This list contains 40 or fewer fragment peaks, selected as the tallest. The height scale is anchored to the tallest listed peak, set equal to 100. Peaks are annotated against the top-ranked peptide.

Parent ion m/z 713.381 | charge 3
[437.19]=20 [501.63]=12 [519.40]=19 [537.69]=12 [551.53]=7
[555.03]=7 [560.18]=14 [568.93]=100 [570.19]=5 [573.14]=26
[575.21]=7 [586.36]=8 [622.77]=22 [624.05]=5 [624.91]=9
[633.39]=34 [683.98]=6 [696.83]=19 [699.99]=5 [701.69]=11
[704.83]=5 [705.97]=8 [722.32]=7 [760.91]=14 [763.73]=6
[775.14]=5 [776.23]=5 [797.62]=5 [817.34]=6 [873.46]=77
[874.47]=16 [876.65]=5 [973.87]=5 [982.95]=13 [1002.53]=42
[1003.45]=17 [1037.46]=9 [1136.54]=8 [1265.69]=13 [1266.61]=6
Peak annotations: y8 at 873.46, y8^2 at 437.19, y9 at 1002.53, y9^2 at 501.63, y10^2 at 551.53, b3 at 575.21, b4 at 722.32, b7 at 1037.46, b7^2 at 519.40, b8 at 1136.54, b8^2 at 568.93, b9 at 1265.69, b9^2 at 633.39, b14^2 at 876.65, b16^2 at 982.95, y13-H2O^2 at 699.99, y8 isotope at 874.47, y9 isotope at 1003.45, b9 isotope at 1266.61
Shortlist:
1. (+229.16)-MLTFSNNVEPANGFLVR (0.90)
Formula: C93[13C]4H153N24[15N]O27S | Monoisotopic mass: 2137.1193 Da | Intensity explained: 67% | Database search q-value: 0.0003 | Source protein: Neuron navigator 1 (NAV1, Q8NEY1) | Position in protein: 1676-1692 | Taxon: Homo sapiens | Stretches of unproven order: M1-T3, S5-N7, P10-F14, L15-V16

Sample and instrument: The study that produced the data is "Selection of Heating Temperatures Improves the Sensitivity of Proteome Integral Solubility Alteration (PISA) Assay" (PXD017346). Species: Homo sapiens. Digest: trypsin. The peptide ions were fragmented by CID; the mass spectrometer was Orbitrap Fusion. Fragment masses are of low resolution, good to about 0.5 m/z.